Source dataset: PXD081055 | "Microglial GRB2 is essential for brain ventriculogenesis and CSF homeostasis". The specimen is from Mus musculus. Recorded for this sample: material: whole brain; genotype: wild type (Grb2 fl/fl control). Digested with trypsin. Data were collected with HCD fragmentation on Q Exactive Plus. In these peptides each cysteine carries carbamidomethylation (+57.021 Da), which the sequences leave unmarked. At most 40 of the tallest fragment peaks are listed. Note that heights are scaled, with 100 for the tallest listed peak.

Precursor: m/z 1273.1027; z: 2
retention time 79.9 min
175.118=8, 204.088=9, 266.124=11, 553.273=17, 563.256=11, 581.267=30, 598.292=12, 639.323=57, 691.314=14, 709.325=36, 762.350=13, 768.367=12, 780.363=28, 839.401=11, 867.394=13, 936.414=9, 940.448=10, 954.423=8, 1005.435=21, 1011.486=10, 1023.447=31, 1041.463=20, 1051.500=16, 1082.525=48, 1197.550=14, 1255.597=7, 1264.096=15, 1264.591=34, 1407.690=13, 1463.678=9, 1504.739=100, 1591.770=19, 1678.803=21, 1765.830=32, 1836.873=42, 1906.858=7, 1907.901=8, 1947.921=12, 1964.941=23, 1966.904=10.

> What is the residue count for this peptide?
Number of residues: 25.

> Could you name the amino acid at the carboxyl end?
R = arginine.

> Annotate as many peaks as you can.
- 175.12: y1 +R
- 639.32: y5
- 768.37: y6 +E
- 839.40: y7 +A
- 940.45: y8 +T
- 1011.49: y9 +A
- 1082.53: y10 +A
- 1197.55: y11 +D
- 1407.69: y13 +PI
- 1504.74: y14 +P
- 1591.77: y15 +S
- 1678.80: y16 +S
- 1765.83: y17 +S
- 1836.87: y18 +A
- 1964.94: y19 +Q
- 1051.50: y20++ +H
- 581.27: b6
- 709.33: b7 +Q
- 780.36: b8 +A
- 867.39: b9 +S
- 954.42: b10 +S
- 1041.46: b11 +S
- 1463.68: b15
- 1906.86: b20
- 1947.92: y19-NH3
- 563.26: b6-H2O
- 691.31: b7-H2O
- 762.35: b8-H2O
- 936.41: b10-H2O
- 1023.45: b11-H2O
- 553.27: a6
- 1264.10: precursor-H2O++
- 1264.59: precursor-NH3++
- 266.12: internal HQ

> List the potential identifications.
ETAAAHQASSSPPIDAATAEPYGFR (prob. 99%)

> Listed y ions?
y1, y5, y6, y7, y8, y9, y10, y11, y13, y14, y15, y16, y17, y18, y19 and y20.

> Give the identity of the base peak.
The m/z 1504.739 peak is y14, meaning the last 14 residues (PPIDAATAEPYGFR), charge 1+.

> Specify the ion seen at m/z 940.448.
What appears at m/z 940.448 is y8, namely the last 8 residues (TAEPYGFR), charge 1+.